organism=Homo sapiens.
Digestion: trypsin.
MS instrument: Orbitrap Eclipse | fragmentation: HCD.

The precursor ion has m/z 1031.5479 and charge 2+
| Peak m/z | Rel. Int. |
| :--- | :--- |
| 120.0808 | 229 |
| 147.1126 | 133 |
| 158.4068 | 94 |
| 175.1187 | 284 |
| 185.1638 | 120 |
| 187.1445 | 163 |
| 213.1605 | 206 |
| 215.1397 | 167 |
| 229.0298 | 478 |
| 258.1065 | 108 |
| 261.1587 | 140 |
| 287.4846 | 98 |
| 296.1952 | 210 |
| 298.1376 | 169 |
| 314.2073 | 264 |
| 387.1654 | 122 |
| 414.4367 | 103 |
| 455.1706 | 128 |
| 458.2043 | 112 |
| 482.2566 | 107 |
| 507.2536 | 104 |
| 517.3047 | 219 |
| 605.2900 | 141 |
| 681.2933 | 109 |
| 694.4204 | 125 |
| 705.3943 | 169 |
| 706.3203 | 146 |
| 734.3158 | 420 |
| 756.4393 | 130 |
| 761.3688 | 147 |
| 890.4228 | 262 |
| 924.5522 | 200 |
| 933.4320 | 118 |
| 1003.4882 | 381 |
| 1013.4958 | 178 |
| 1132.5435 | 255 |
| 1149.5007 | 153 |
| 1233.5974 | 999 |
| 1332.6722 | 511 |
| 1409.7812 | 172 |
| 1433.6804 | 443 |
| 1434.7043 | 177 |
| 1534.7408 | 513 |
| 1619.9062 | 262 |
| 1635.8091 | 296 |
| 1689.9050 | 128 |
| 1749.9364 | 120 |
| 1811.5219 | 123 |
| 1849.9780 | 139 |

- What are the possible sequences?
  LVTLTTTVTELEEDLGTAR (99%)

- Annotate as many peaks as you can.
  - y(1), 175.1187
- a(2), 185.1638
- internal-TL-CO, 187.1445
- b(2), 213.1605
- internal-TL, 215.1397
- b(3)-H2O, 296.1952
- b(3), 314.2073
- y(5), 517.3047
- y(7), 761.3688
- y(8), 890.4228
- y(9), 1003.4882
- y(10), 1132.5435
- y(11), 1233.5974
- y(12), 1332.6722
- y(14), 1534.7408
- y(15), 1635.8091

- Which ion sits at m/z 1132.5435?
  m/z 1132.5435 is y(10): the last 10 residues (ELEEDLGTAR), charge 1+.